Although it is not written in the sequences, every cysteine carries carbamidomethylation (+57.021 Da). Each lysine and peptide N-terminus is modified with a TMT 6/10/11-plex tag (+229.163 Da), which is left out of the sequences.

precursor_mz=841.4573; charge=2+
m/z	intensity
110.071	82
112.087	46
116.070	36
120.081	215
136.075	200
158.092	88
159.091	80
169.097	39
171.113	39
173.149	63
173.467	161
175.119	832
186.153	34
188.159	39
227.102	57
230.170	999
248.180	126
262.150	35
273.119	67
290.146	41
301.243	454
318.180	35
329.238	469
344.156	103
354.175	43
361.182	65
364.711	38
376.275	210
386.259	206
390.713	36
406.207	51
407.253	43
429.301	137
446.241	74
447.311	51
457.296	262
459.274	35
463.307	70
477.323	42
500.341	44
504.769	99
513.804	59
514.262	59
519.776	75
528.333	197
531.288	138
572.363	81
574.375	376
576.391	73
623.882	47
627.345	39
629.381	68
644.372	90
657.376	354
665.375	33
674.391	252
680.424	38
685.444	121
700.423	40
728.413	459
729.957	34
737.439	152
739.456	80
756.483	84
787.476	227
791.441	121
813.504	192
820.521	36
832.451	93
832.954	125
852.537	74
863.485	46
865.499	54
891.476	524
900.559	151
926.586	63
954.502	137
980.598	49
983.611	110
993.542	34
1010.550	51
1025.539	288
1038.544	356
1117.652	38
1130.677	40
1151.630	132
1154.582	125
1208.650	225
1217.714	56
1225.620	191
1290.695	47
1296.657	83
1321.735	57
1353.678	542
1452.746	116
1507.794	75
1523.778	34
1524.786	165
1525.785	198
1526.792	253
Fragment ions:
  112.087 imm. R-NH3
  120.081 imm. F
  136.075 imm. Y
  158.092 y1-NH3
  171.113 internal LG
  175.119 y1
  230.170 cleaved tag
  273.119 y2-NH3
  290.146 y2
  301.243 a1
  318.180 internal FLG
  329.238 b1
  344.156 y3-NH3
  361.182 y3
  386.259 b2
  429.301 a3
  457.296 b3
  500.341 a4
  514.262 y5-NH3
  528.333 b4
  531.288 y5
  627.345 y6-NH3
  629.381 a5
  644.372 y6
  657.376 b5
  728.413 b6
  791.441 y7
  832.451 prec-H2O^2+
  832.954 prec-H2O^2+ iso1
  863.485 a7
  891.476 b7
  954.502 y8
  1010.550 a8
  1025.539 y9
  1038.544 b8
  1151.630 b9
  1154.582 y10
  1208.650 b10
  1225.620 y11
  1296.657 y12
  1321.735 b11
  1353.678 y13
  1507.794 b13
Candidate: VGAAEAYFLGIADR (0.99)
PTMs: only the fixed ones; Precursor error: -2.2 ppm; Matched intensity: 64%; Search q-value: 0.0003; From protein: Uncharacterized protein (CTHT_0018780, G0S2X0); Protein's organism: Chaetomium thermophilum; Neutral mass: 1680.900 Da; Residues the ladder does not order: none

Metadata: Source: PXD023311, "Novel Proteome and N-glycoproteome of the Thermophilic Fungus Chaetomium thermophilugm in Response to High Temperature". The origin of the sample is Thermochaetoides thermophila. Conditions of this sample: strain: CGMCC 3.17990; material: mycelium; medium: CCM medium; time: 3 days growth; temperature: 30, 50 and 55 °C mixed in one TMT set; fraction: 7. Digestion: trypsin. The measurements used Q Exactive Plus as the mass spectrometer and HCD for fragmentation.